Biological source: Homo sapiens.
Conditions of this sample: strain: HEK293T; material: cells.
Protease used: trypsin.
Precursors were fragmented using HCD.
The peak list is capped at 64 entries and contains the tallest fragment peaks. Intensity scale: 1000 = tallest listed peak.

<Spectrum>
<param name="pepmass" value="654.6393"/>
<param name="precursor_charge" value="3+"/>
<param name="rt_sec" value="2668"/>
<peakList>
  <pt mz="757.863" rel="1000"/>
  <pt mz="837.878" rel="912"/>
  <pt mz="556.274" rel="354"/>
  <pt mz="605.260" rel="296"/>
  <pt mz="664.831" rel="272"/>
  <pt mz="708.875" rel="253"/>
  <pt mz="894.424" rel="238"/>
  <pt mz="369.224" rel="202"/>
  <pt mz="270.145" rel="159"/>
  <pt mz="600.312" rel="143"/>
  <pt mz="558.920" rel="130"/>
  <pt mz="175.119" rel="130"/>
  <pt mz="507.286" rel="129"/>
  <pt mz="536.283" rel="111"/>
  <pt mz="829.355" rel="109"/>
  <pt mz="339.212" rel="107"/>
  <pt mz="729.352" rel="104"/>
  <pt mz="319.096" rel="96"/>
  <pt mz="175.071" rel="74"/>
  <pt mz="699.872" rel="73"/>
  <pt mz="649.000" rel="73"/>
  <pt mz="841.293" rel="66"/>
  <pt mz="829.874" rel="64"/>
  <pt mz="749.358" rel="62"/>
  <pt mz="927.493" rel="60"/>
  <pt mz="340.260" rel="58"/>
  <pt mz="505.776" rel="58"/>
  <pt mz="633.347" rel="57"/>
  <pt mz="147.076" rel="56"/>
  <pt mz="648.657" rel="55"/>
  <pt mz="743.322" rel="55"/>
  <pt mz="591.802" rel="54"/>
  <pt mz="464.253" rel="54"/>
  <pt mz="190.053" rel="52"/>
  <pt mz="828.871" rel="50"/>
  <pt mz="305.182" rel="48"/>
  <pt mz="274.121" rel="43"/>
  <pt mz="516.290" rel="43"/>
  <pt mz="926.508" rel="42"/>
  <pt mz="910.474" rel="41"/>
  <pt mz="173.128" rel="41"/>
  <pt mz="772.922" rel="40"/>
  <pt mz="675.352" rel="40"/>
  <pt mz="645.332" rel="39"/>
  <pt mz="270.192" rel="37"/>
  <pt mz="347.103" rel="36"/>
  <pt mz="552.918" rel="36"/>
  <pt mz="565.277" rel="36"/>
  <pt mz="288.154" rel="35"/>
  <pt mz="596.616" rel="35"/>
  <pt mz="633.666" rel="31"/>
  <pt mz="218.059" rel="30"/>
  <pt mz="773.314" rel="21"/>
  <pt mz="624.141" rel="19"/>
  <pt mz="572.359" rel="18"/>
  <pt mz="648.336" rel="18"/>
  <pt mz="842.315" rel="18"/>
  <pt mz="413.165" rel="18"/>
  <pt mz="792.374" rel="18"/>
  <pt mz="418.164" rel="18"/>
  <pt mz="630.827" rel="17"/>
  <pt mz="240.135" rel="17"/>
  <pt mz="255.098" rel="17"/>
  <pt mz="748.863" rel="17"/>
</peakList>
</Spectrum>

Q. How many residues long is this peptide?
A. It contains 17 residues.

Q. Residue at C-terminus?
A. Arginine, written R.

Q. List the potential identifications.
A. SSLC(cam)GEEQGSPEELRQR - 0.99

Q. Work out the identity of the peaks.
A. 147.076 [a(2)] | 175.071 [b(2)] | 175.119 [y(1)] | 218.059 [int C(cam)G] | 270.145 [b(3)-H2O] | 270.192 [int LR] | 274.121 [int LC(cam)] | 288.154 [b(3)] | 347.103 [int C(cam)GE] | 464.253 [y(7)^2] | 536.283 [y(9)^2] | 558.920 [y(14)^3] | 572.359 [y(4)] | 591.802 [y(10)-NH3^2] | 596.616 [y(15)^3] | 600.312 [y(10)^2] | 664.831 [y(11)^2] | 729.352 [y(12)^2] | 748.863 [y(13)-H2O^2] | 757.863 [y(13)^2] | 828.871 [y(14)-H2O^2] | 837.878 [y(14)^2] | 894.424 [y(15)^2] | 910.474 [y(7)-NH3] | 927.493 [y(7)]